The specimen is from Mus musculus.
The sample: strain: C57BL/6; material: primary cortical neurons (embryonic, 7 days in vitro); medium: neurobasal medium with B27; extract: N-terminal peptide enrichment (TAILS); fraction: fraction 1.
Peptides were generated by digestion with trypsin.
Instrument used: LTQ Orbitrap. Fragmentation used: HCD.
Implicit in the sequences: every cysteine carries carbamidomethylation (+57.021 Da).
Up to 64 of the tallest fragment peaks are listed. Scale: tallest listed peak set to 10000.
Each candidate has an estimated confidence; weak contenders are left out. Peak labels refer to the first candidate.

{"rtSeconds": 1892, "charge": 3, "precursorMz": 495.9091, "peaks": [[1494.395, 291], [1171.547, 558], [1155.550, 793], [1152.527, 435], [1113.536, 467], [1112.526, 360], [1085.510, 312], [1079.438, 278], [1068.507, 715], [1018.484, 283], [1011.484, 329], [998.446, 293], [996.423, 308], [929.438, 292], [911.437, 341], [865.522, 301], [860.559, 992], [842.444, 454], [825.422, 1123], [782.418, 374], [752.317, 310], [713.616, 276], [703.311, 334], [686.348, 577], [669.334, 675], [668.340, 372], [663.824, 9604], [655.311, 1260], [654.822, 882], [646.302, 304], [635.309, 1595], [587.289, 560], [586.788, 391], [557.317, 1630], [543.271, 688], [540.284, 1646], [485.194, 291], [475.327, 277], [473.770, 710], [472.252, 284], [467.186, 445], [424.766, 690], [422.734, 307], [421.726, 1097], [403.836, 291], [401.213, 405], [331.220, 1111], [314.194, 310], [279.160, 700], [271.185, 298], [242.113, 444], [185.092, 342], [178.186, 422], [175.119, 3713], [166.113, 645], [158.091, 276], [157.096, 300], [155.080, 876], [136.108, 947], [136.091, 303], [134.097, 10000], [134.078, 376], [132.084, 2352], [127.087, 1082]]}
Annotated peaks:
175.119: y1 +R
331.220: y2 +R
166.113: y2^2
557.317: y4 +PE
279.160: y4^2
686.348: y5 +E
842.444: y7 +GV
421.726: y7^2
543.271: y10^2 +GGE
586.788: y11^2 +S
635.309: y12^2 +P
663.824: y13^2 +G
158.091: y1-17
314.194: y2-17
540.284: y4-17
668.340: y5-18
669.334: y5-17
825.422: y7-17
1011.484: y9-17
1068.507: y10-17
1155.550: y11-17
654.822: y13-18^2
655.311: y13-17^2
132.084: a1
127.087: internal-GP-28
155.080: internal-GP
157.096: internal-GV
185.092: internal-PS
242.113: internal-GPS
485.194: internal-PSGGEG
587.289: y11^2 isotope
Assignment: (+28.03)-MGPSGGEGVEPERR
ID confidence: strong
Modifications: dimethylation on the N-terminus; Chemical formula: C60H100N20O22S; Calculated monoisotopic mass: 1484.7042 Da; Mass error: +0.9 ppm; Share of listed intensity explained: 62%; Bonds covered: 9 of 13; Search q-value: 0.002; Protein match: LIM and SH3 domain protein 1 (Lasp1, Q61792); Location: 131-144; Observed mass: 1484.705 Da; Order taken from the database: G5-E7, G8-V9, P11-E12